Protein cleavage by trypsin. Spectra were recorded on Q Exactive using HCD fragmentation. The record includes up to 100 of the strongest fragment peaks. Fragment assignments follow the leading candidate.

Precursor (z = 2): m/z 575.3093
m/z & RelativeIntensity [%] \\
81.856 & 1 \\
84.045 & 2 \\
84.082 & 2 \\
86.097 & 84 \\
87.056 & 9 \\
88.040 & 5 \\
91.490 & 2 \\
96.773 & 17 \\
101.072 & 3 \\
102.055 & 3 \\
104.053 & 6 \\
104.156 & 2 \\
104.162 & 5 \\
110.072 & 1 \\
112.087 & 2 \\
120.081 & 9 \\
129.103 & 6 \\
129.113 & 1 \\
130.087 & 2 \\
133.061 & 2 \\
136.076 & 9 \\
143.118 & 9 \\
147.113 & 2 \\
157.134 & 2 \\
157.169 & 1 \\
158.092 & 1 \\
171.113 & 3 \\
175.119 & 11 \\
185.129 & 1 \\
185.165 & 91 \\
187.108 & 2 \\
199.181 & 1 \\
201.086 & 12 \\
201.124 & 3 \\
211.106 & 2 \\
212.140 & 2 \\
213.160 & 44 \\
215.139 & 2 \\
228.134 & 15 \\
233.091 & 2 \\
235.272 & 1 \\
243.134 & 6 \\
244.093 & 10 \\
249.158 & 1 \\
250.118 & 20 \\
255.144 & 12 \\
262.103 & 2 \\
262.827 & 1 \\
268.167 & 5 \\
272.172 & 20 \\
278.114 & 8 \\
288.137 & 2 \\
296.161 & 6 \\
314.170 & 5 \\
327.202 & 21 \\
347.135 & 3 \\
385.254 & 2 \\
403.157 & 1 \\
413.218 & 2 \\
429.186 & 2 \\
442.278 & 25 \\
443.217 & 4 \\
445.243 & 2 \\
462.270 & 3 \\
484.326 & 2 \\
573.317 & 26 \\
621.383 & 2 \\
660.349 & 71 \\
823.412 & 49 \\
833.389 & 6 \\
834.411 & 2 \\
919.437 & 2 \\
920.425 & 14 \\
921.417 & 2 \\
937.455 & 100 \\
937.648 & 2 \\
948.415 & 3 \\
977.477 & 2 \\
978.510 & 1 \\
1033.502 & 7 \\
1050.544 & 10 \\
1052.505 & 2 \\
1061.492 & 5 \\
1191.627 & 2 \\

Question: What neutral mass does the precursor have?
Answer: The m/z less the proton mass (1.00728), all multiplied by 2, is 1148.604 Da.

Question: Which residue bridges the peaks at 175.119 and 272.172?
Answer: The gap equals 97.053 and corresponds to proline (P), which has a residue mass of 97.053.

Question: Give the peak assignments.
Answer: 86.097 imm. L/I; 87.056 imm. N; 104.053 imm. M; 112.087 imm. R-17; 129.113 imm. R; 136.076 imm. Y; 143.118 GL-28 internal; 158.092 y(1)-17; 171.113 GL internal; 175.119 y(1); 185.165 a(2); 213.160 b(2); 228.134 LN internal; 250.118 NY-28 internal; 255.144 y(2)-17; 268.167 GLP internal; 272.172 y(2); 278.114 NY internal; 327.202 b(3); 385.254 y(3); 442.278 y(4); 573.317 y(5); 660.349 y(6); 823.412 y(7); 919.437 y(8)-18; 920.425 y(8)-17; 937.455 y(8); 1050.544 y(9)

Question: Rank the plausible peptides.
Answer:
- VLNYSMGLPR (99%)

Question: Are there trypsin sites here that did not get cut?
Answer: The peptide contains none.

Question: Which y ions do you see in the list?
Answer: y1, y2, y3, y4, y5, y6, y7, y8 and y9.

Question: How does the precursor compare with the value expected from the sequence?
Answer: We calculate m/z 575.3079, so the error is +2.5 ppm.

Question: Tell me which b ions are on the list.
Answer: b2 and b3.